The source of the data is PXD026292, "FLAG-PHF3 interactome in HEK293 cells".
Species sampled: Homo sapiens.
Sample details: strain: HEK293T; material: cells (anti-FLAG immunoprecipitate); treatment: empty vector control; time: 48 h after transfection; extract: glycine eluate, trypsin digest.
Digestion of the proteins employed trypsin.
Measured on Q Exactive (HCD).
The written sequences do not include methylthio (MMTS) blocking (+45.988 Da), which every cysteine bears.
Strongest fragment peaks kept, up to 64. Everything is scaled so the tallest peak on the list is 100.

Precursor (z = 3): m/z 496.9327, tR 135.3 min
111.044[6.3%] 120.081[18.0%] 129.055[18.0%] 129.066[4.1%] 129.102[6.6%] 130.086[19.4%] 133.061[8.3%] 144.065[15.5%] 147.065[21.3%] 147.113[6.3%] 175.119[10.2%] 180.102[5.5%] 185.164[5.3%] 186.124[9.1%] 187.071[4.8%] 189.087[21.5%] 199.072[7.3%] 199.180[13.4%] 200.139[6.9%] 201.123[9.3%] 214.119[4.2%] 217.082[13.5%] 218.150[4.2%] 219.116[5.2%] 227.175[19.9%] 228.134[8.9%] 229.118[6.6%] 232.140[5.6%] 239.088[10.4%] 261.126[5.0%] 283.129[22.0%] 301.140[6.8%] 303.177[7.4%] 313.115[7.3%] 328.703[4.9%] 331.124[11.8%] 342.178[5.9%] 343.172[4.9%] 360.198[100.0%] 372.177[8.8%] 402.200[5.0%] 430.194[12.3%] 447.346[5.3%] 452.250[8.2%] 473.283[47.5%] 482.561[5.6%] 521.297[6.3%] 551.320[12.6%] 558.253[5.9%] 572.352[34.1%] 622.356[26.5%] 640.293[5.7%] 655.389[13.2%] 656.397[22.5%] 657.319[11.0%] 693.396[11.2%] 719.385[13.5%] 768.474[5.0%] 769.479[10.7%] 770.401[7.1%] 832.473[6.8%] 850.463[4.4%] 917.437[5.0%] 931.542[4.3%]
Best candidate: DTNVQVLM(ox)VLGAGR
Match probability: 0.99
Modified residues: oxidation on M8
Molecular formula: C62H109N19O21S
Mass error: -0.2 ppm
Explained intensity: 53%
Bond coverage: 12 of 13
Source protein: Protein arginine N-methyltransferase 5 (PRMT5, O14744)
Location: 355-368
Annotation: y1 at 175.119, y2 at 232.140, y3 at 303.177, y4 at 360.198, y5 at 473.283, y6 at 572.352, y7 at 719.385, y8 at 832.473, y9 at 931.542, b2 at 217.082, b3 at 331.124, b4 at 430.194, b5 at 558.253, b6 at 657.319, b7 at 770.401, b8 at 917.437, y4-NH3 at 343.172, y7-CH4SO at 655.389, y8-CH4SO at 768.474, b2-H2O at 199.072, b3-H2O at 313.115, b6-NH3 at 640.293, a2 at 189.087, a4 at 402.200, int(GA) at 129.066, int(NV-CO) at 186.124, int(VQ-CO) at 200.139, int(NV) at 214.119, int(VQ) at 228.134, int(LM(ox)) at 261.126, int(NVQ) at 342.178